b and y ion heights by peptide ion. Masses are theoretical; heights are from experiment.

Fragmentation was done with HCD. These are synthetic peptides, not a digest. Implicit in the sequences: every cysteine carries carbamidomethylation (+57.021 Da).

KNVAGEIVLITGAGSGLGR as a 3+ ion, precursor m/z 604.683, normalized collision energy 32
775.406[100] (y(9)),
674.358[99] (y(8)),
811.467[76] (b(8)),
924.551[71] (b(9)),
546.299[60] (y(6)),
712.399[44] (b(7)),
888.490[30] (y(10)),
617.337[29] (y(7)),
406.237[19] (b(8)^2),
489.278[14] (y(5)),
599.315[14] (b(6)),
402.246[12] (y(4)),
462.779[11] (b(9)^2),
1037.635[11] (b(10)),
1001.574[8] (y(11)),
569.845[7] (b(11)^2),
175.119[5] (y(1)),
388.206[5] (y(9)^2),
470.272[5] (b(5)),
232.140[4] (y(2)),
356.703[4] (b(7)^2),
519.321[3] (b(10)^2),
300.161[3] (b(6)^2),
413.251[2] (b(4)),
342.214[1] (b(3)),
598.356[1] (b(12)^2),
345.224[1] (y(3)),
444.749[1] (y(10)^2),
243.145[1] (b(2))

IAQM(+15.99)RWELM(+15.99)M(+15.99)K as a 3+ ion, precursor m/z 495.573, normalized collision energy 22
686.315[100] (y(10)^2),
650.796[89] (y(9)^2),
185.128[21] (b(2)),
586.767[13] (y(8)^2),
554.268[5] (y(4)),
466.226[4] (b(7)^2),
513.249[3] (y(7)^2),
683.310[3] (y(5)),
313.187[2] (b(3)),
441.184[2] (y(3)),
401.705[2] (b(6)^2),
147.113[2] (y(1)),
669.804[1] (b(10)^2),
294.148[1] (y(2)),
308.665[1] (b(5)^2),
616.324[1] (b(5)),
869.390[1] (y(6)),
460.222[1] (b(4))

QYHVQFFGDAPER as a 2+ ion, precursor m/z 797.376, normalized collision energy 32
1066.495[100] (y(9)),
472.251[98] (y(4)),
1165.564[68] (y(10)),
938.437[56] (y(8)),
429.188[56] (b(3)),
791.368[36] (y(7)),
651.815[35] (y(11)^2),
1302.623[26] (y(11)),
644.300[22] (y(6)),
175.119[20] (y(1)),
401.214[15] (y(3)),
528.257[14] (b(4)),
733.347[7] (y(12)^2),
587.278[5] (y(5)),
656.315[4] (b(5)),
803.383[3] (b(6)),
1122.500[3] (b(9)),
950.452[3] (b(7))

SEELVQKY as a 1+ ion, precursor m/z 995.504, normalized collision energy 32
346.124[100] (b(3)),
459.209[73] (b(4)),
217.082[35] (b(2)),
310.176[24] (y(2)),
558.277[21] (b(5)),
438.235[16] (y(3)),
537.303[11] (y(4)),
650.387[5] (y(5)),
779.430[3] (y(6)),
686.336[3] (b(6)),
814.430[2] (b(7)),
182.081[1] (y(1))

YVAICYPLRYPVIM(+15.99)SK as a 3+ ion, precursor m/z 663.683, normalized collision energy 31
863.955[100] (y(14)^2),
263.139[57] (b(2)),
771.894[46] (y(12)^2),
828.436[26] (y(13)^2),
334.176[24] (b(3)),
234.145[24] (y(2)),
610.347[21] (y(10)^2),
381.180[20] (y(3)),
691.879[19] (y(11)^2),
1219.687[16] (y(10)),
147.113[14] (y(1)),
494.264[12] (y(4)),
913.489[10] (y(15)^2),
690.385[8] (y(6)),
853.449[6] (y(7)),
1009.550[6] (y(8)),
1382.750[5] (y(11)),
1542.781[2] (y(12)),
593.333[2] (y(5)),
1136.592[1] (b(9)),
1122.634[1] (y(9)),
878.452[1] (b(14)^2),
505.279[1] (y(8)^2)

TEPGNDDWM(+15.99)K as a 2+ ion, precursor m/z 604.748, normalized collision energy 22
489.703[100] (y(8)^2),
978.399[19] (y(8)),
231.098[13] (b(2)),
881.346[1] (y(7)),
480.228[1] (y(3)),
595.254[1] (y(4)),
554.224[1] (y(9)^2),
824.324[1] (y(6)),
147.113[1] (y(1)),
710.281[1] (y(5)),
294.148[1] (y(2)),
1062.383[1] (b(9)),
328.150[1] (b(3)),
729.269[1] (b(7)),
385.172[1] (b(4)),
614.242[1] (b(6)),
441.177[1] (y(7)^2)

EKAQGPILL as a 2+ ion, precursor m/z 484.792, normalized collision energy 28
724.399[100] (b(7)),
245.186[82] (y(2)),
132.102[75] (y(1)),
837.483[42] (b(8)),
457.241[10] (b(4)),
512.344[9] (y(5)),
362.703[7] (b(7)^2),
306.161[6] (b(6)^2),
419.245[6] (b(8)^2),
514.262[5] (b(5)),
329.182[4] (b(3)),
258.145[3] (b(2)),
455.323[3] (y(4)),
711.440[3] (y(7)),
611.315[2] (b(6)),
358.270[1] (y(3))

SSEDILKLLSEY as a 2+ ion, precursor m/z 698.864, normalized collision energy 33
182.081[100] (y(1)),
419.141[78] (b(4)),
886.488[56] (b(8)),
865.503[50] (y(7)),
752.419[36] (y(6)),
532.225[36] (b(5)),
175.071[28] (b(2)),
999.572[25] (b(9)),
645.309[22] (b(6)),
398.156[22] (y(3)),
773.404[15] (b(7))

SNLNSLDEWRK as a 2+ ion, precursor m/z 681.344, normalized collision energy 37
202.082[100] (b(2)),
1047.522[26] (y(8)),
933.479[25] (y(7)),
618.336[24] (y(4)),
733.363[24] (y(5)),
489.293[22] (y(3)),
846.447[14] (y(6)),
315.166[13] (b(3)),
1160.606[7] (y(9)),
303.214[7] (y(2)),
147.113[3] (y(1)),
516.241[3] (b(5)),
467.243[3] (y(7)^2),
524.265[2] (y(8)^2),
429.209[2] (b(4)),
580.807[1] (y(9)^2),
744.352[1] (b(7)),
629.325[1] (b(6)),
423.727[1] (y(6)^2),
1215.575[1] (b(10))

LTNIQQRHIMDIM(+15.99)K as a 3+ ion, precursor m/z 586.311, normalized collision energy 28
822.421[100] (y(13)^2),
771.898[96] (y(12)^2),
215.139[62] (b(2)),
675.851[53] (b(11)^2),
658.334[30] (y(10)^2),
147.113[28] (y(1)),
407.232[24] (y(3)),
732.393[23] (b(12)^2),
594.305[20] (y(9)^2),
805.911[20] (b(13)^2),
496.275[19] (b(8)^2),
653.300[17] (y(5)),
714.876[16] (y(11)^2),
294.148[16] (y(2)),
552.817[12] (b(9)^2),
329.182[10] (b(3)),
766.384[8] (y(6)),
991.543[7] (b(8)),
522.259[4] (y(4)),
903.443[3] (y(7))

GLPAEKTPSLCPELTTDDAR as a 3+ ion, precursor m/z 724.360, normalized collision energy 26
1017.485[100] (y(9)),
509.246[94] (y(9)^2),
678.305[47] (y(6)),
1000.983[32] (y(18)^2),
791.389[32] (y(7)),
246.156[21] (y(2)),
589.261[21] (y(10)^2),
577.258[17] (y(5)),
1154.587[16] (b(11)),
952.457[13] (y(17)^2),
171.113[11] (b(2)),
920.432[11] (y(8)),
916.938[8] (y(16)^2),
852.417[8] (y(15)^2),
994.557[7] (b(10)),
577.797[6] (b(11)^2),
1177.515[6] (y(10)),
361.183[5] (y(3)),
268.166[5] (b(3)),
1474.684[4] (y(13)),
476.210[4] (y(4)),
690.845[4] (b(13)^2),
175.119[4] (y(1)),
468.245[4] (b(5)),
339.203[3] (b(4))

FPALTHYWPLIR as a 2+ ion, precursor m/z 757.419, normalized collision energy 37
847.482[100] (y(6)),
984.541[80] (y(7)),
684.419[71] (y(5)),
1085.589[70] (y(8)),
498.340[58] (y(4)),
245.128[49] (b(2)),
316.166[46] (b(3)),
175.119[42] (y(1)),
1269.710[38] (y(10)),
1198.673[26] (y(9)),
492.774[19] (y(7)^2),
683.885[17] (y(11)^2),
543.298[7] (y(8)^2),
288.203[7] (y(2)),
429.250[7] (b(4)),
1366.763[6] (y(11)),
599.840[5] (y(9)^2),
830.420[5] (b(7)),
635.359[5] (y(10)^2),
530.297[3] (b(5)),
1016.499[2] (b(8)),
1113.552[2] (b(9)),
1226.636[2] (b(10)),
557.279[2] (b(9)^2)